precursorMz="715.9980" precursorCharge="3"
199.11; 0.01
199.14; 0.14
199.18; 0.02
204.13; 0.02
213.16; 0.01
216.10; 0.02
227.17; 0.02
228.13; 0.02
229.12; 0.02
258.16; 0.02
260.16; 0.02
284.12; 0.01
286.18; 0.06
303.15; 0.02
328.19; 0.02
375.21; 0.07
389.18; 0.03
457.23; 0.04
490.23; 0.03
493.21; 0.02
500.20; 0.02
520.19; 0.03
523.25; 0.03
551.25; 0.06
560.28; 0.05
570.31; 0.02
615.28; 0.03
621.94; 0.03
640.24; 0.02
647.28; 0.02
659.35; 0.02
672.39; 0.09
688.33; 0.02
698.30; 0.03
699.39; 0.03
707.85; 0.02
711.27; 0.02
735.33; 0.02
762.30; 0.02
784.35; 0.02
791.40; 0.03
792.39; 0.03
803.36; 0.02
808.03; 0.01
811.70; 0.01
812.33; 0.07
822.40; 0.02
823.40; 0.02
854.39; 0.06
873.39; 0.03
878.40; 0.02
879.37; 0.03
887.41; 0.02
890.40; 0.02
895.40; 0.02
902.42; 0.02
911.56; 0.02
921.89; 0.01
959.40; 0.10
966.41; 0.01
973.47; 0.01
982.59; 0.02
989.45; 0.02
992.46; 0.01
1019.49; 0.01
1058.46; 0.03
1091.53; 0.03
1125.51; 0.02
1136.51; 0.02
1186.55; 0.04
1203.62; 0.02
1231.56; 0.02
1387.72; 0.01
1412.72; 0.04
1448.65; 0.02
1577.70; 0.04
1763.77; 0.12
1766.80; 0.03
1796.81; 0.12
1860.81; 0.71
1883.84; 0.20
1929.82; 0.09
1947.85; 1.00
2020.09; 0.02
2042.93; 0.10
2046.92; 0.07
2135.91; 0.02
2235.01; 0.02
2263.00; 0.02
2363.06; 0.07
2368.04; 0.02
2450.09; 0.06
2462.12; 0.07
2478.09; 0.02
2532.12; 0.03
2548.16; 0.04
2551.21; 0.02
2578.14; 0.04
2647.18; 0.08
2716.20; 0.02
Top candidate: VVSPGEEFDKVFTAM(ox)C(cam)EGK
ID confidence: 99%
PTMs: oxidation on M15 and carbamidomethylation on C16 | Elemental formula: C93H144N22O32S2 | Share of listed intensity explained: 57% | Bond coverage: 14 of 18 | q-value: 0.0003 | Measured neutral mass: 2144.972 Da | Order not shown by the fragments: G5-E6, F8-D9, C16-E17, G18-K19
Fragment assignments: 199.14: b2, 204.13: y2, 284.12: internal-PGE, 286.18: b3, 493.21: y4, 640.24: y5, 647.28: y6-CH4SO, 711.27: y6, 812.33: y7, 895.40: y8-CH4SO, 959.40: y8, 1058.46: y9, 1186.55: y10, 1448.65: y12, 1577.70: y13, 1763.77: y15, 1796.81: b16-NH3, 1860.81: y16, 1883.84: y17-CH4SO, 1929.82: y17-H2O, 1947.85: y17, 2046.92: y18

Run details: Sample organism: Arabidopsis thaliana. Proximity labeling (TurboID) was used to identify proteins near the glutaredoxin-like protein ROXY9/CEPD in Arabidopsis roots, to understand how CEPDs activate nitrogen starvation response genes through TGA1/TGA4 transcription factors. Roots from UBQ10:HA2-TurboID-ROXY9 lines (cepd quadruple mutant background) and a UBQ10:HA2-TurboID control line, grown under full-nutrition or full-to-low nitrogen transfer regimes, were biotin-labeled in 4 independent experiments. Experimental condition: strain: Col-0; material: root; treatment: biotin 150 µM, 1 h; extract: streptavidin pull-down of biotinylated proteins. Proteolysis: trypsin. Note that the instrument was Q Exactive HF. Where isotope peaks gave a fragment's charge, it was converted to its singly charged m/z.